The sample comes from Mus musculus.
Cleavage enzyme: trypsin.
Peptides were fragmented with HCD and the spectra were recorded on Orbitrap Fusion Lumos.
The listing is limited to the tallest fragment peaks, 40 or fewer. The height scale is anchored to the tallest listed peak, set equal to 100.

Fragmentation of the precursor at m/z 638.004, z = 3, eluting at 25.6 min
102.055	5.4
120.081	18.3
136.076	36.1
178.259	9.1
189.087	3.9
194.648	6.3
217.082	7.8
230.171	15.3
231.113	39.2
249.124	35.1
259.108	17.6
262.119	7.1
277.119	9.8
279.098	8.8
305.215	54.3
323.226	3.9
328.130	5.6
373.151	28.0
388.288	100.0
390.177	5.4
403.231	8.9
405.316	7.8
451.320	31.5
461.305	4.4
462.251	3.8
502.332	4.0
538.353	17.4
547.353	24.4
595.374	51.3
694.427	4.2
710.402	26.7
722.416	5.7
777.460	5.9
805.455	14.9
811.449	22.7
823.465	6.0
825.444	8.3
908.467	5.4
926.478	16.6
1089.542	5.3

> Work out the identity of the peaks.
102.06 (a1), 120.08 (immonium F), 136.08 (immonium Y), 189.09 (int(DT-CO)), 217.08 (int(DT)), 249.12 (a2), 259.11 (b2-H2O), 262.12 (int(FN)), 277.12 (b2), 279.10 (int(YD)), 305.22 (whole tag), 373.15 (b3-H2O), 403.23 (b4-H2O^2), 451.32 (y1), 538.35 (y2), 547.35 (int(NK[TMTpro])), 595.37 (y3), 694.43 (int(FNK[TMTpro])), 710.40 (y4), 805.46 (b4-H2O), 811.45 (y5), 823.47 (b4), 825.44 (int(NK[TMTpro]YD)), 908.47 (y6-H2O), 926.48 (y6), 1089.54 (y7)

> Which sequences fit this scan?
EFNK[TMTpro]YDTDGSK[TMTpro]
Est. probability: 0.99

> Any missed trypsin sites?
1, C-terminal to K4.

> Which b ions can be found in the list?
b2 and b4.

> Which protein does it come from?
Actin-related protein 3 (Actr3, Q99JY9), residues 241 to 251.